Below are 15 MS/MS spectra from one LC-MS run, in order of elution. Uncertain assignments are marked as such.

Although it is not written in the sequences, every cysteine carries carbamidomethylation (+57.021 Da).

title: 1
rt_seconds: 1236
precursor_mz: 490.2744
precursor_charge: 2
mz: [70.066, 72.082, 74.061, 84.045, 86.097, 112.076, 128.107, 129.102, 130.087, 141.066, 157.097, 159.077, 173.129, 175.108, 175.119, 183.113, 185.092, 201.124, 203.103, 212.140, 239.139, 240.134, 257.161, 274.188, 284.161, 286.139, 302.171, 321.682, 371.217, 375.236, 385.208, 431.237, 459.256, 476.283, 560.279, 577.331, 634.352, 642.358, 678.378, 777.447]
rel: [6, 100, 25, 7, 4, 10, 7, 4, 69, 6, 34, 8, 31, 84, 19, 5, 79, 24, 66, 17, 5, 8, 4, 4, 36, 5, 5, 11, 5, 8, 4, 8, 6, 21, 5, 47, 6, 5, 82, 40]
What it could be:
1. TTVTTTTVR (firm)
Modified residues: none
Molecular formula: C40H74N12O16
Error: -0.3 ppm
Matched intensity: 76%
Neutral mass: 978.534 Da
Order not shown by the fragments: none
Peak annotations:
V immonium 72.08
a1 74.06
TV-CO internal 173.13
a2 175.11
y1 175.12
TV-H2O internal 183.11
b2-H2O 185.09
TV internal 201.12
b2 203.10
y2-NH3 257.16
y2 274.19
b3-H2O 284.16
b3 302.17
y3 375.24
b4-H2O 385.21
y8-NH3++ 431.24
y4-NH3 459.26
y4 476.28
y5 577.33
y6 678.38
y7 777.45

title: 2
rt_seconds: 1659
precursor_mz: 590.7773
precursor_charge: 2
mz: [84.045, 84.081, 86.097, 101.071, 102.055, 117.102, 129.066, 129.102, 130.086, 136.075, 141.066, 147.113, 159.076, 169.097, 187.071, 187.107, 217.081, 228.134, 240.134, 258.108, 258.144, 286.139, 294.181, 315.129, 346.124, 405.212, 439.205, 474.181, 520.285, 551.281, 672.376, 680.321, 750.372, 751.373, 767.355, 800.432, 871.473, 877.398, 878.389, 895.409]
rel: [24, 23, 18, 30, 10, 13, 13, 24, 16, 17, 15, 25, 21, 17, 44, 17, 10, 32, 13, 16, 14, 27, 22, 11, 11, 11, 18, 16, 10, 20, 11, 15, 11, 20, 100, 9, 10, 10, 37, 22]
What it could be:
1. ADVQSEEQFK (firm)
Modified residues: none
Molecular formula: C50H77N13O20
Error: -0.6 ppm
Matched intensity: 74%
Neutral mass: 1179.540 Da
Order not shown by the fragments: A1-D2, E7-Q8
Peak annotations:
E-H2O immonium 84.05
K-NH3 immonium 84.08
Q immonium 101.07
E immonium 102.06
y1-H2O 129.10
y1-NH3 130.09
y1 147.11
a2 159.08
b2 187.07
SE internal 217.08
VQ internal 228.13
EQ internal 258.11
a3 258.14
b3 286.14
y2 294.18
SEE internal 346.12
y3-NH3 405.21
y7-H2O++ 439.21
QSEE internal 474.18
y4 551.28
y5 680.32
y6 767.36
y7-H2O 877.40
y7-NH3 878.39
y7 895.41

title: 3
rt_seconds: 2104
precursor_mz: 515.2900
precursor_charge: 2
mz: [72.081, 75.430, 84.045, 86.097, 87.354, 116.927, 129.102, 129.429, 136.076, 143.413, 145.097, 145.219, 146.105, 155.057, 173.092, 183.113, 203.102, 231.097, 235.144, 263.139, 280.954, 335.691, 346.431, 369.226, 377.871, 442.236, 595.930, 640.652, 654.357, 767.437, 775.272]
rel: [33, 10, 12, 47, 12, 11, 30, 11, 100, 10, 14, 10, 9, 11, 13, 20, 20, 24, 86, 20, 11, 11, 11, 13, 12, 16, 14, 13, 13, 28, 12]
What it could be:
1. VYIWHRR (good)
Modified residues: none
Molecular formula: C49H72N16O9
Error: -1.3 ppm
Matched intensity: 50%
Neutral mass: 1028.565 Da
Order not shown by the fragments: V1-Y2, W4-R7
Peak annotations:
V immonium 72.08
L/I immonium 86.10
Y immonium 136.08
a2 235.14
b2 263.14
y4 654.36
y5 767.44

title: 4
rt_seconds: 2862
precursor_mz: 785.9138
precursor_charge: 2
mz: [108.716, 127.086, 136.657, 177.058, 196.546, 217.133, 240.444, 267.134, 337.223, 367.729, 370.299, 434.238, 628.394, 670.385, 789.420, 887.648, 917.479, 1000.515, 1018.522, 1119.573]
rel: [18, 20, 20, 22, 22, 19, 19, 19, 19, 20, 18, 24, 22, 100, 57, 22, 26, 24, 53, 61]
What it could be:
1. SPGPLTTQGGQLTASR (good)
Modified residues: none
Molecular formula: C65H111N21O24
Error: +1.2 ppm
Matched intensity: 41%
Neutral mass: 1569.813 Da
Order not shown by the fragments: S1-L5, G9-L12, T13-R16
Peak annotations:
y4 434.24
y8 789.42
y9 917.48
y10-H2O 1000.52
y10 1018.52
y11 1119.57

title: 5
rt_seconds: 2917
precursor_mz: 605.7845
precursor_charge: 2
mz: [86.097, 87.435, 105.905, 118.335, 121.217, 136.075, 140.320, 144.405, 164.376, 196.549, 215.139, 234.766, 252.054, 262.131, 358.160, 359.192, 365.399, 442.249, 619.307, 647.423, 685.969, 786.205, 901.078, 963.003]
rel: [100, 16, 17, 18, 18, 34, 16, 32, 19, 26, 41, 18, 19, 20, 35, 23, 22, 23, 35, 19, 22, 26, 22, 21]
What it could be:
1. LEDYAPYPDK (good)
Modified residues: none
Molecular formula: C56H79N11O19
Error: -0.8 ppm
Matched intensity: 42%
Neutral mass: 1209.554 Da
Order not shown by the fragments: L1-D3, Y4-A5, P6-Y7, P8-K10
Peak annotations:
L/I immonium 86.10
Y immonium 136.08
a2 215.14
b3 358.16
y3 359.19
y5 619.31

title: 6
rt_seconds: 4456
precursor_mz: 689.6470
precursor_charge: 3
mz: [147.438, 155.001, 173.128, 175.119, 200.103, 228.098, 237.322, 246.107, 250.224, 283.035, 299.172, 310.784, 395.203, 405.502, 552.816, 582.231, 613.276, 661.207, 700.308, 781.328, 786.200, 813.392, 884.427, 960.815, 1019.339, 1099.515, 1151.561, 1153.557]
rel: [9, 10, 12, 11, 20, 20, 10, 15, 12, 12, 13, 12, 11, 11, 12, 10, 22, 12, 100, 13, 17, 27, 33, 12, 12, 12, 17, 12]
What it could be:
1. SGTVEPHEMSQAISSMGYR (good)
Modified residues: none
Molecular formula: C85H135N25O31S2
Error: -0.3 ppm
Matched intensity: 57%
Neutral mass: 2065.919 Da
Order not shown by the fragments: S1-T3, V4-M9, S10-Q11, S15-M16, G17-Y18
Peak annotations:
y1 175.12
QA internal 200.10
b3-H2O 228.10
b3 246.11
y3 395.20
PHEMS internal 582.23
y5 613.28
y6 700.31
y7 813.39
y8 884.43
y10 1099.52

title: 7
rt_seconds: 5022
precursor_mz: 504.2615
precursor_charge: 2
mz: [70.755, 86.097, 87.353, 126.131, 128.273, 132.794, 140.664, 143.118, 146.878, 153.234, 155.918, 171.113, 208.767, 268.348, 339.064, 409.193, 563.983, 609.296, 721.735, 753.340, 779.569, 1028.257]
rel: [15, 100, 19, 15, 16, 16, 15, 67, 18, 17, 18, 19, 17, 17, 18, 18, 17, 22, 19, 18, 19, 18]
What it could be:
1. GLDIDFATR (good)
Modified residues: none
Molecular formula: C44H70N12O15
Error: +0.1 ppm
Matched intensity: 40%
Neutral mass: 1006.508 Da
Order not shown by the fragments: G1-L2, D3-I4, D5-R9
Peak annotations:
L/I immonium 86.10
a2 143.12
b2 171.11
y5 609.30

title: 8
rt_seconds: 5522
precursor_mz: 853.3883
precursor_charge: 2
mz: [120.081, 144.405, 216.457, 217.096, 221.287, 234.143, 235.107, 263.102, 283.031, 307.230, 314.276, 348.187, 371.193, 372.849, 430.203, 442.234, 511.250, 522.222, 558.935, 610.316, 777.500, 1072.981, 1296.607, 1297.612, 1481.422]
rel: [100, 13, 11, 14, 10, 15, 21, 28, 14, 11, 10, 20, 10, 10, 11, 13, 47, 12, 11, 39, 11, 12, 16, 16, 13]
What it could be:
1. FDFGGDENTIVYNSK (good)
Modified residues: none
Molecular formula: C76H108N18O27
Error: -0.6 ppm
Matched intensity: 62%
Neutral mass: 1704.762 Da
Order not shown by the fragments: F1-D2, G4-I10, S14-K15
Peak annotations:
F immonium 120.08
y2 234.14
a2 235.11
b2 263.10
y3 348.19
y4 511.25
y5 610.32
y12 1296.61
y12 isotope 1297.61

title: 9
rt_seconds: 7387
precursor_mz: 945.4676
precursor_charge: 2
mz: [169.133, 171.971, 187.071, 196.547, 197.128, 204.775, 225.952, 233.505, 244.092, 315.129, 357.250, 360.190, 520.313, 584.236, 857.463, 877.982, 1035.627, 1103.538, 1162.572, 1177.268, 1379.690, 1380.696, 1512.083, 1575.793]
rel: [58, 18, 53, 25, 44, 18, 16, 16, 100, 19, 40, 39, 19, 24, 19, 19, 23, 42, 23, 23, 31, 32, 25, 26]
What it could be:
1. DAGAPVYLYEYQYPLK (good)
Modified residues: none
Molecular formula: C91H128N18O26
Error: -2.2 ppm
Matched intensity: 70%
Neutral mass: 1888.921 Da
Order not shown by the fragments: D1-A2, P5-V6, Y7-L8, Y9-Q12, P14-K16
Peak annotations:
PV-CO internal 169.13
b2 187.07
PV internal 197.13
b3 244.09
b4 315.13
y3 357.25
PVY internal 360.19
y4 520.31
YEYQ internal 584.24
y8 1103.54
y10 1379.69
y10 isotope 1380.70
y12 1575.79

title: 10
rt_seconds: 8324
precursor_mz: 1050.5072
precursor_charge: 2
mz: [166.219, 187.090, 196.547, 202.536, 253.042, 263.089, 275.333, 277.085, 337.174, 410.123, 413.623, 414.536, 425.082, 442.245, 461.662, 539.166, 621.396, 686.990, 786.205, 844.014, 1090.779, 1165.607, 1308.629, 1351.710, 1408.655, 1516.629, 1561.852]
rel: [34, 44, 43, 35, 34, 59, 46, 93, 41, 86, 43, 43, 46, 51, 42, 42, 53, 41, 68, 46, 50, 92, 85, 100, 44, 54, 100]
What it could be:
1. MMM[Oxidation]EPLSVNDSEVFTIIK (good)
Modified residues: oxidation on M3
Molecular formula: C91H150N20O30S3
Error: +0.5 ppm
Matched intensity: 35%
Neutral mass: 2099.000 Da
Order not shown by the fragments: P5-L6, S7-V8, N9-V13, F14-K18
Peak annotations:
b2 263.09
b3 410.12
b4 539.17
y5 621.40
y10 1165.61
y12 1351.71
y14 1561.85

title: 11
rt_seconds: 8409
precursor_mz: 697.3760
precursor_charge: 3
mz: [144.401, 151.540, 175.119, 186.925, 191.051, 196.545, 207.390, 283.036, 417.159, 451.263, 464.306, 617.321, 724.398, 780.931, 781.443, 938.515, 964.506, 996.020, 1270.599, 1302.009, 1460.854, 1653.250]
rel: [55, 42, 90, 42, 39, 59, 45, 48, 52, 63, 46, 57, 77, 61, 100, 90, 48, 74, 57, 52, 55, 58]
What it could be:
1. VDSDILSELVRPSIDYIR (good)
Modified residues: none
Molecular formula: C92H152N24O31
Error: +0.3 ppm
Matched intensity: 39%
Neutral mass: 2089.106 Da
Order not shown by the fragments: S3-D4, S7-D15, Y16-I17
Peak annotations:
y1 175.12
b4 417.16
y3 451.26
y12++ 724.40
y13++ 780.93
y16++ 938.52
y17++ 996.02

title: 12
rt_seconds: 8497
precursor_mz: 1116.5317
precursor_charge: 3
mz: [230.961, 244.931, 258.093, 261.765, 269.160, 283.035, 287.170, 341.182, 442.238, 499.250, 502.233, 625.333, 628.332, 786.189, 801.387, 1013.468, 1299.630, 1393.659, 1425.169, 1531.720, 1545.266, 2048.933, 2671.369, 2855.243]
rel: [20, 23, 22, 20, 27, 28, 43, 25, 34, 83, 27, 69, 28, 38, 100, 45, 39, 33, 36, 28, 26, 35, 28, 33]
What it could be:
1. TGKPDPGEVFRDPPFQFNTMNLM[Oxidation]SPFSFK (speculative)
2. TGKPDPGEVFRDPPFQFNTM[Oxidation]NLMSPFSFK (speculative)
Neutral mass: 3346.573 Da
Peak annotations (best match):
b3-H2O 269.16
b3 287.17
KPD internal 341.18
b5 499.25
y5 625.33
b12 1299.63
y24++ 1425.17

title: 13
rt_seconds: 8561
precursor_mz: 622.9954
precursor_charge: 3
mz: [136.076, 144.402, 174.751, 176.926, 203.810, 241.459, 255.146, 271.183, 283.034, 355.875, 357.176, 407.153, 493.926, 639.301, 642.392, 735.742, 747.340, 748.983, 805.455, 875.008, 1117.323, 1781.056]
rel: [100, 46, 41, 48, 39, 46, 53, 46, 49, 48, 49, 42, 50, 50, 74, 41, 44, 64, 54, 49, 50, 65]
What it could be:
1. YDQLFPNLAYGVLTPR (tentative)
Neutral mass: 1865.964 Da
Peak annotations:
Y immonium 136.08
y2-NH3 255.15
DQL internal 357.18
b3 407.15
y6 642.39
b6-NH3 747.34
y7 805.46

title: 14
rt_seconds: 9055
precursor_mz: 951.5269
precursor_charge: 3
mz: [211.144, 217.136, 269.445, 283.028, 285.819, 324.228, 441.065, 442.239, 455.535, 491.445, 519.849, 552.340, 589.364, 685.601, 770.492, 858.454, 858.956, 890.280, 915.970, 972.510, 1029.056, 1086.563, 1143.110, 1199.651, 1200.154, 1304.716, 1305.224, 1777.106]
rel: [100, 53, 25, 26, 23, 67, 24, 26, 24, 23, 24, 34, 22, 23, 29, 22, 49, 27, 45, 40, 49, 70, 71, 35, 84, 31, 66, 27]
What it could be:
1. MLPILLDLLDSNSEMELRPLTGLLR (good)
Modified residues: none
Molecular formula: C126H218N32O38S2
Error: +1.3 ppm
Matched intensity: 59%
Neutral mass: 2851.559 Da
Order not shown by the fragments: M1-L2, P3-I4, S11-R25
Peak annotations:
a2 217.14
LPI internal 324.23
PILLD internal 552.34
y15++ 858.45
y16++ 915.97
y17++ 972.51
y18++ 1029.06
y19++ 1086.56
y20++ 1143.11
y21++ 1199.65
y21++ isotope 1200.15
y23++ 1304.72
y23++ isotope 1305.22

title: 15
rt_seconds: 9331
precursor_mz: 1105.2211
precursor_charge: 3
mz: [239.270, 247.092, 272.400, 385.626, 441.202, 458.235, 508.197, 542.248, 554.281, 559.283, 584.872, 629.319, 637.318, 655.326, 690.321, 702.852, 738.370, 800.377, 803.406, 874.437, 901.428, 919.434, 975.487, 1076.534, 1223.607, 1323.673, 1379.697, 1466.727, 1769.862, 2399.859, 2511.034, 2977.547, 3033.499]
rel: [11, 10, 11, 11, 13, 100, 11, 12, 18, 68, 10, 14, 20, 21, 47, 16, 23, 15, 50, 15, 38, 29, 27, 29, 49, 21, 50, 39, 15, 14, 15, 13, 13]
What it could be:
1. TPDDILTYPQLFAAGMLSGVFTTAIMTPGER (good)
Modified residues: none
Molecular formula: C149H233N35O46S2
Error: +0.1 ppm
Matched intensity: 75%
Neutral mass: 3312.641 Da
Order not shown by the fragments: T1-I5, T7-Y8, P9-L17, G19-V20, P28-R31
Peak annotations:
y4 458.24
b5 542.25
PDDIL internal 554.28
y5 559.28
b6-H2O 637.32
b6 655.33
y6 690.32
b7-H2O 738.37
y7 803.41
y8 874.44
b8-H2O 901.43
b8 919.43
y9 975.49
y10 1076.53
y11 1223.61
y13 1379.70
y14 1466.73

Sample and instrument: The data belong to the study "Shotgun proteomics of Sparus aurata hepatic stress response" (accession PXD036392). The sample comes from Sparus aurata. Digestion of the proteins employed trypsin. Spectrometer: Q Exactive.